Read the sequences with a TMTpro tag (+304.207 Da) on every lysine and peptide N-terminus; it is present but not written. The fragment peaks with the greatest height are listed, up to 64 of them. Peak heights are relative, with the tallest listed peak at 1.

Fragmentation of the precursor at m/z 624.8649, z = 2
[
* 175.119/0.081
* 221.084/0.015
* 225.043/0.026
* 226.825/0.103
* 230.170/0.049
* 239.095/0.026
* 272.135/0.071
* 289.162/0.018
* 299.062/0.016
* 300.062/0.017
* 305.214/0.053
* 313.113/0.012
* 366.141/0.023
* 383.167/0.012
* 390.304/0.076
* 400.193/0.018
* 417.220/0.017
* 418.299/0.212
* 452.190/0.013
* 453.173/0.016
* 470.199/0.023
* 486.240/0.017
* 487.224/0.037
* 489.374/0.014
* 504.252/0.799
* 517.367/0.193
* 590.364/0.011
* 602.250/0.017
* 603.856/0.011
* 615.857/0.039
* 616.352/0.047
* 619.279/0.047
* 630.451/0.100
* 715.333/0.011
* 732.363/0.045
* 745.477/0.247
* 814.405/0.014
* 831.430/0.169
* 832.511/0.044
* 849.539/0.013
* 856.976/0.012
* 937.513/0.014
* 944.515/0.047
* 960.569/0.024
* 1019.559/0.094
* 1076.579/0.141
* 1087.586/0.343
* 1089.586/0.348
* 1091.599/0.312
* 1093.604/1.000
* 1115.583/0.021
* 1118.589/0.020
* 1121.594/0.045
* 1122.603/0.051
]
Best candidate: IVIDSQNR (moderate, 75%); else IVLDSQNR (very weak, 20%)
I/L variants: identical fragment masses.
Neutral mass: 1247.715 Da
Explained peaks, assuming the first: 175.119: y1 +R, 289.162: y2 +N, 417.220: y3 +Q, 504.252: y4 +S, 619.279: y5 +D, 732.363: y6 +I, 831.430: y7 +V, 418.299: b1 +I, 517.367: b2 +V, 630.451: b3 +I, 745.477: b4 +D, 832.511: b5 +S, 960.569: b6 +Q, 272.135: y2-NH3, 400.193: y3-NH3, 486.240: y4-H2O, 487.224: y4-NH3, 602.250: y5-NH3, 715.333: y6-NH3, 814.405: y7-NH3, 390.304: a1, 489.374: a2, 615.857: precursor-H2O 2+, 616.352: precursor-NH3 2+, 305.214: cleaved tag

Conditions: Digest: trypsin. MS used: Orbitrap Fusion Lumos.